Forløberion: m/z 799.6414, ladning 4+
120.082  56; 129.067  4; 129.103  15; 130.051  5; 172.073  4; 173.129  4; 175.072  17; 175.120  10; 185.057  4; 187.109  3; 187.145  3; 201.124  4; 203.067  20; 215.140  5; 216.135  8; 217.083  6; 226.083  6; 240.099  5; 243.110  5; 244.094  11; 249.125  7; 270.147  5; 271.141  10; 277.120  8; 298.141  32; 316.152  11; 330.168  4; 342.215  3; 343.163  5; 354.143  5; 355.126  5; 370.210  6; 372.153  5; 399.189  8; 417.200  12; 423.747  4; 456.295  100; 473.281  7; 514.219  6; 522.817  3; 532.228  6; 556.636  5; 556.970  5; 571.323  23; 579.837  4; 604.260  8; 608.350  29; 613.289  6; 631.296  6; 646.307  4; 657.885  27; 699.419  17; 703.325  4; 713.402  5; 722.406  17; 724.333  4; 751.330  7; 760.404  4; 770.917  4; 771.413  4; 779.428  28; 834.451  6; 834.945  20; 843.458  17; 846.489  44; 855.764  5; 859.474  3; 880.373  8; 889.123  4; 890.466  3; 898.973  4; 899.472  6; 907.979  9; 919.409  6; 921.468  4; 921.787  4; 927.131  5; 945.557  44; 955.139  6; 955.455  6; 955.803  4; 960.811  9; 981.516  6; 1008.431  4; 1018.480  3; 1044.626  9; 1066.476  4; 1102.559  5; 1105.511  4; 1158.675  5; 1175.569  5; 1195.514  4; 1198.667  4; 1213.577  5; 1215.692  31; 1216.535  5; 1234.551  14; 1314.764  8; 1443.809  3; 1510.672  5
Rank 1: DSLTDVSKN[Deamidated]GSEFEQNEVGNVVFKDPIAR [fairly confident, 95%]
Formula: C137H215N37O51
Share of listed intensity explained: 85%
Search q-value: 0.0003
Measured neutral mass: 3194.536 Da
Stretches of unproven order: D1-S2, S7-K8, N9-G10, P26-A28
Labelled peaks: {"120.08": "F immonium", "172.07": "int GN", "173.13": "int SL-CO", "175.07": "a2", "175.12": "y1", "185.06": "b2-H2O", "187.11": "int VS", "187.15": "int LT-CO", "201.12": "int SL", "203.07": "b2", "215.14": "int LT", "216.14": "int SK", "217.08": "int TD", "226.08": "int NE-H2O", "243.11": "int QN", "244.09": "int NE", "249.13": "int EF-CO", "271.14": "int VGN", "277.12": "int EF", "298.14": "b3-H2O", "316.15": "b3", "330.17": "int LTD", "342.22": "y3-NH3", "343.16": "int NEV", "354.14": "int EQN-H2O", "370.21": "int VGNV", "372.15": "int EQN", "399.19": "b4-H2O", "417.20": "b4", "423.75": "y7 2+", "456.30": "y4", "473.28": "y8 2+", "514.22": "b5-H2O", "522.82": "y9 2+", "532.23": "b5", "571.32": "y5", "579.84": "y10 2+", "608.35": "y11 2+", "613.29": "b6-H2O", "631.30": "b6", "657.89": "y12 2+", "699.42": "y6", "713.40": "y13-H2O 2+", "722.41": "y13 2+", "770.92": "y14-NH3 2+", "771.41": "y14-NH3 2+ isotope", "779.43": "y14 2+", "834.45": "y15-H2O 2+", "834.95": "y15-NH3 2+", "843.46": "y15 2+", "846.49": "y7", "855.76": "y23 3+", "898.97": "y16-H2O 2+", "899.47": "y16-NH3 2+", "907.98": "y16 2+", "927.13": "y25 3+", "945.56": "y8", "960.81": "y26 3+", "981.52": "y17 2+", "1018.48": "b10", "1044.63": "y9", "1105.51": "b11", "1158.68": "y10", "1175.57": "y21 2+", "1198.67": "y11-NH3", "1215.69": "y11", "1216.54": "b12-H2O", "1234.55": "b12", "1314.76": "y12", "1443.81": "y13", "1510.67": "b14"}

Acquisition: Sample species: Trichoplusia ni. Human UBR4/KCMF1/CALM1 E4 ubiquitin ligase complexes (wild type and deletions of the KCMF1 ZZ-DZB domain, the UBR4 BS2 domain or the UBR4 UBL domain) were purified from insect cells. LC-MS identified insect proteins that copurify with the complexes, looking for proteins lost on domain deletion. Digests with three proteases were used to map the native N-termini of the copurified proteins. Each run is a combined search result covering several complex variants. Recorded for this sample: strain: High Five cells; material: purified recombinant human UBR4/KCMF1/CALM1 complex with copurified insect proteins; extract: HisTrap affinity and size-exclusion purification. Protein digestion was performed with trypsin. Fragmentation was carried out by HCD, with Orbitrap Exploris 480 as the instrument.